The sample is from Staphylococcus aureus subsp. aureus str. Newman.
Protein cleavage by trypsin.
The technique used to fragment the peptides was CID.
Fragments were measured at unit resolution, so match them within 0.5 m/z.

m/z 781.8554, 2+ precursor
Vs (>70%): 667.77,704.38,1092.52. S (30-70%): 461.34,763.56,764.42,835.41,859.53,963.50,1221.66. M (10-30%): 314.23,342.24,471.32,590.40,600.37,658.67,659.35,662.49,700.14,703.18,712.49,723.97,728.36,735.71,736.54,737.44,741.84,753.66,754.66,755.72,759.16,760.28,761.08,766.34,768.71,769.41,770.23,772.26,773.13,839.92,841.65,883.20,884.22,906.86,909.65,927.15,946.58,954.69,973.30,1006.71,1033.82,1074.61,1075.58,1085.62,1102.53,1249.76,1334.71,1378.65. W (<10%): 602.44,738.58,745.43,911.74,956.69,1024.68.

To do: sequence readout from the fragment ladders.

The precursor at m/z 781.8554 with charge 2+ has a neutral mass of 1561.696 Da.

y fragments, read from the C-terminus, starting with one water and one proton (19.018):
y ion 461.34: +442.32 = a gap, left open
y ion 590.40: +129.06 = E
y ion 704.38: +113.98 = N
y ion 835.41: +131.03 = M
y ion 963.50: +128.09 = K/Q
y ion 1092.52: +129.02 = E
y ion 1221.66: +129.14 = E
y ion 1334.71: +113.05 = L/I
From the last y ion to the whole peptide (MH+): 227.99 = a gap that could be D + L/I, or E + V, or M + P, or N + N

b series, read from the N-terminus, starting from a proton (1.007):
b ion 342.24: +341.23 = a gap, left open
b ion 471.32: +129.08 = E
b ion 600.37: +129.05 = E
b ion 728.36: +127.99 = K/Q
b ion 859.53: +131.17 = M
b ion 1102.53: +243.00 = a gap that could be D + K/Q, or E + N, or G + W, or R + S
b ion 1378.65: +276.12 = a gap that could be E + F, or E + M(+15.99), or L/I + Y
The gap from the last b ion to the whole peptide (MH+, less water) is 166.04, which corresponds to a gap, left open

So far the sequence reads <227.99>LEE(K/Q)MNE<276.12><166.04>, with masses in place of the unread parts. Any L could be I.

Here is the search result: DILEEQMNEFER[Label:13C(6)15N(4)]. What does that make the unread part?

227.99 = DI (calculated 228.111)
276.12 = FE (calculated 276.111)
166.04 = R[Label:13C(6)15N(4)] (calculated 166.109)
Whole peptide: calculated 1561.696 Da, measured 1561.696.

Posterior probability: 0.99
Fragment assignments: 461.34 y3 | 590.40 y4 | 704.38 y5 | 835.41 y6 | 963.50 y7 | 1092.52 y8 | 1221.66 y9 | 1334.71 y10 | 667.77 y10++ | 342.24 b3 | 471.32 b4 | 600.37 b5 | 728.36 b6 | 859.53 b7 | 1102.53 b9 | 1378.65 b11 | 314.23 y2 or a3 | 773.13 precursor-H2O++